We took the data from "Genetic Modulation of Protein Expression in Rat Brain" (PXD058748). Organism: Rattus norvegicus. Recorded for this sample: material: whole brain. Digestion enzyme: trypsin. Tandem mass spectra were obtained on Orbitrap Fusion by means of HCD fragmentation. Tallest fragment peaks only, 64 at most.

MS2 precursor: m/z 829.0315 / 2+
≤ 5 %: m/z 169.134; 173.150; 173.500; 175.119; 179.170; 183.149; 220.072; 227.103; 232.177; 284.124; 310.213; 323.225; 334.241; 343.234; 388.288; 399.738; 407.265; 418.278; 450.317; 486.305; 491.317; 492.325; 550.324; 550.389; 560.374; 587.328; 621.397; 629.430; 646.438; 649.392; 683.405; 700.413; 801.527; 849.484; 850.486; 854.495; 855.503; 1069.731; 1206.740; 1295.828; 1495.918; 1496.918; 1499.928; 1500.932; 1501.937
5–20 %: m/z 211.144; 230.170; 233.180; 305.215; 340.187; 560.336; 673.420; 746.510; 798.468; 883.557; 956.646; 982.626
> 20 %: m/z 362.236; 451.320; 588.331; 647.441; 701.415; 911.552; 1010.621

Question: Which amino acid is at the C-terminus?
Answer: The residue is lysine (K).

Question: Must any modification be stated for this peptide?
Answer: Yes (a TMTpro tag on the N-terminus and a TMTpro tag on K10).

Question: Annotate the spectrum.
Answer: 451.320 is y1, 550.389 is y2, 647.441 is y3, 746.510 is y4, 956.646 is y6, 1069.731 is y7, 1295.828 is y9, 362.236 is b1, 588.331 is b3, 701.415 is b4, 798.468 is b5, 911.552 is b6, 1010.621 is b7, 1206.740 is b9, 629.430 is y3-18, 683.405 is b4-18, 334.241 is a1, 560.336 is a3, 673.420 is a4, 883.557 is a6, 982.626 is a7, 183.149 is internal LP-28, 211.144 is internal LP, 227.103 is internal PE, 310.213 is internal PLV, 340.187 is internal PEL, 407.265 is internal PLVP, 550.324 is internal PELPL, 649.392 is internal PELPLV, 305.215 is cleaved tag

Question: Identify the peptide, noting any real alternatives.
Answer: [+304.2071]-GPELPLVPVK[+304.2071]
Est. probability: 99%